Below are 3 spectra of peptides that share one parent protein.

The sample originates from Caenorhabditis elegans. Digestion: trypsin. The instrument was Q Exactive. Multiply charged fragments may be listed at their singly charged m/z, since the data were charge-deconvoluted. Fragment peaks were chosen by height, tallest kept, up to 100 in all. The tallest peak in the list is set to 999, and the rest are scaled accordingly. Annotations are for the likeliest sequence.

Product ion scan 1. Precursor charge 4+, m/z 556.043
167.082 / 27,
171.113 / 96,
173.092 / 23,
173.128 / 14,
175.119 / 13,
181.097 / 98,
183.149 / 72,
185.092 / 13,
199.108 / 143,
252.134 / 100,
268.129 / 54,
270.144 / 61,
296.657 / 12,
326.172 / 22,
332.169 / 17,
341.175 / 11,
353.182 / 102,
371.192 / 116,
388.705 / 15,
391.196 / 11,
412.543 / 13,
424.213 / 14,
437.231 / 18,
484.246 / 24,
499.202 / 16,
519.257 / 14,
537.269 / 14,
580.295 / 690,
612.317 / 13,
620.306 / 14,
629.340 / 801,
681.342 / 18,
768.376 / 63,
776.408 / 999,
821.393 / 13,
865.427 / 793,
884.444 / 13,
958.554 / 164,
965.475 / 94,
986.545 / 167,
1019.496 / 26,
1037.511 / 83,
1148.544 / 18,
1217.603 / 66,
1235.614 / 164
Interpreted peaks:
175.12  y1+ +R
580.30  y6+
681.34  y7+ +T
341.18  y7++
768.38  y8+ +S
865.43  y9+ +P
1037.51  y11+ +AT
519.26  y11++
1235.61  y13+ +PT
412.54  y13+++
629.34  b5+
776.41  b6+ +F
388.71  b6++
437.23  b7++ +P
986.55  b8+ +L
332.17  y7-H2O++
424.21  y9-H2O++
1019.50  y11-H2O+
1217.60  y13-H2O+
612.32  b5-NH3+
958.55  a8+
167.08  PS-H2O internal
171.11  PT-CO internal
173.09  TA internal
181.10  PT-H2O internal
185.09  PS internal
199.11  PT internal
252.13  PTA-H2O internal
270.14  PTA internal
326.17  PID internal
371.19  PTAT internal
Best candidate: RFPIDFPLPTATPSTPGGHGR (prob. 99%)

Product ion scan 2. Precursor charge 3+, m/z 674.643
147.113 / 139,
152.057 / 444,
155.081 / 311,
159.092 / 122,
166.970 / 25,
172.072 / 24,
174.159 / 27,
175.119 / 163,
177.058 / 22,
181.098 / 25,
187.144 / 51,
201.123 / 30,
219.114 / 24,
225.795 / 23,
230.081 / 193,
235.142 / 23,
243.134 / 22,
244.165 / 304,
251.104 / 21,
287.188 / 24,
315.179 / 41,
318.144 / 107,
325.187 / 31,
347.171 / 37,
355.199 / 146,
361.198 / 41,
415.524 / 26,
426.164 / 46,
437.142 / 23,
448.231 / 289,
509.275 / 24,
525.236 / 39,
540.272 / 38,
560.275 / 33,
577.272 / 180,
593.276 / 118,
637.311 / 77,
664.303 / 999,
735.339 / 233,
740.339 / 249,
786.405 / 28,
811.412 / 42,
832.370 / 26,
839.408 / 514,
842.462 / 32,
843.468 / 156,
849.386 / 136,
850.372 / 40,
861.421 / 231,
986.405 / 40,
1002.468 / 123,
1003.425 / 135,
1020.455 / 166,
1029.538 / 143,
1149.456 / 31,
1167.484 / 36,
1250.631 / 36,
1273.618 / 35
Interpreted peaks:
175.12  y1+ +R
361.20  y2+ +W
448.23  y3+ +S
577.27  y4+ +E
664.30  y5+ +S
735.34  y6+ +A
849.39  y7+ +N
1020.46  y9+ +GN
315.18  b2+ +KW
593.28  b4+ +DY
740.34  b5+ +F
839.41  b6+ +V
1002.47  b7+ +Y
832.37  y7-NH3+
1003.43  y9-NH3+
287.19  a2+
811.41  a6+
172.07  GN internal
426.16  DYF internal
525.24  DYFV internal
159.09  W immonium
Best candidate: KWDYFVYGNNASESWR (prob. 99%)

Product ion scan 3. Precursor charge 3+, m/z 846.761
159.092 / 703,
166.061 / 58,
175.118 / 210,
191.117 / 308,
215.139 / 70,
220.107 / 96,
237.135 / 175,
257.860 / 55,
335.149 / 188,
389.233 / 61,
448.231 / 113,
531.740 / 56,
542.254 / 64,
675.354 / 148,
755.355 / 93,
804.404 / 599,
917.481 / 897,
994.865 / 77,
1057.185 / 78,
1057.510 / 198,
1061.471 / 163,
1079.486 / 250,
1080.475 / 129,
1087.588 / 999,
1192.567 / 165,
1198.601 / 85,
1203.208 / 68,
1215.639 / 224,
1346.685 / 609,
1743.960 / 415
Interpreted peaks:
175.12  y1+ +R
335.15  y2+ +C(cam)
448.23  y3+ +L
675.35  y5+ +NL
804.40  y6+ +E
917.48  y7+ +L
1087.59  y9+ +GI
1215.64  y10+ +Q
1346.69  y11+ +M
237.14  b2+ +VH
1079.49  b10+
1192.57  b11+ +I
1061.47  b10-H2O+
531.74  b10-NH3++
159.09  W immonium
Best candidate: VHPGETNASWIMQGILENLLC(cam)R (prob. 99%)

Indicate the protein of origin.
Cytosolic carboxypeptidase 1 (ccpp-1, O76373).

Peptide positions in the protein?
RFPIDFPLPTATPSTPGGHGR (377-397), VHPGETNASWIMQGILENLLCR (791-812), KWDYFVYGNNASESWR (896-911).

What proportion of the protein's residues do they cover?
The sequence coverage is 59 of 1015 residues, equal to 6%.